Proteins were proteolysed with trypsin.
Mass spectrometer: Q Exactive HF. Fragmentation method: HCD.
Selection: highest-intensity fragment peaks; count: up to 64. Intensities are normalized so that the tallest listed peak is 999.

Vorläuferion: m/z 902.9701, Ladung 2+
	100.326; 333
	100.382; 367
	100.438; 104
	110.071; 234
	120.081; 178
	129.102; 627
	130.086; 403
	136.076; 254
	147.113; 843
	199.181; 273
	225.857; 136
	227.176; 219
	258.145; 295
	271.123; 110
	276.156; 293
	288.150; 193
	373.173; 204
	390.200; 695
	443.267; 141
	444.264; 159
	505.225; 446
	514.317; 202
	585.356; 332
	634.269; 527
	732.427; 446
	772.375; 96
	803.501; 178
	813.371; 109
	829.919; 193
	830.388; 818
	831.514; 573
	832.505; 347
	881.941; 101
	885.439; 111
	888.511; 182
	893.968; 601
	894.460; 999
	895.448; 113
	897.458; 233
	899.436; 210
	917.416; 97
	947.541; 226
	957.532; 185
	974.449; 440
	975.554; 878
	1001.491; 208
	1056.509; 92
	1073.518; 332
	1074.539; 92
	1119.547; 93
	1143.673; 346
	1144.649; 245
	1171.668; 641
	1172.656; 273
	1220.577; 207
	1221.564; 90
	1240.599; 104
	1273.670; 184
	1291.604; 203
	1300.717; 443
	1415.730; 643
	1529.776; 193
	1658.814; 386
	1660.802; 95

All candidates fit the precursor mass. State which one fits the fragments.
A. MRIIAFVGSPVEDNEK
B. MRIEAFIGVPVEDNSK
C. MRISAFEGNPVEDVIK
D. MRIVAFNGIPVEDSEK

The answer is A, MRIIAFVGSPVEDNEK. b and y ions matched: 23 for A, 4 for B, 4 for C and 6 for D.

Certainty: almost certain
Peaks accounted for:
120.081,Imm-F
129.102,y_1-H2O
130.086,y_1-NH3
147.113,y_1
199.181,II-CO internal
227.176,II internal
258.145,y_2-H2O
271.123,b_2-NH3
276.156,y_2
288.150,b_2
373.173,y_3-NH3
390.200,y_3
505.225,y_4
514.317,b_4
585.356,b_5
634.269,y_5
732.427,b_6
813.371,y_7-NH3
829.919,b_15++
830.388,y_7
888.511,b_8
893.968,precursor-H2O++
894.460,precursor-NH3++
917.416,y_8
957.532,b_9-H2O
974.449,y_9
975.554,b_9
1073.518,y_10
1143.673,a_11
1171.668,b_11
1220.577,y_11
1291.604,y_12
1300.717,b_12
1415.730,b_13
1529.776,b_14
1658.814,b_15